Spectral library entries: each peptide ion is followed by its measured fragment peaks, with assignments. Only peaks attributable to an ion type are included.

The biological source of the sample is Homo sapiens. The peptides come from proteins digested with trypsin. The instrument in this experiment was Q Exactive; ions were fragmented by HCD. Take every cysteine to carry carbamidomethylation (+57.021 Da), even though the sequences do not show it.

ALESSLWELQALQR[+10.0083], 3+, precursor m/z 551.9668
101.071	13	imm. Q
102.055	12	imm. E
157.133	100	a2
159.091	74	imm. W
185.127	76	b2
201.123	10	SL internal
242.149	11	LQ internal
313.185	46	y2
314.171	8	b3
316.127	12	WE internal
426.268	37	y3
497.306	75	y4
608.336	26	y5-NH3
625.358	62	y5
738.445	52	y6
867.482	26	y7
1053.556	8	y8
Estimated confidence: secure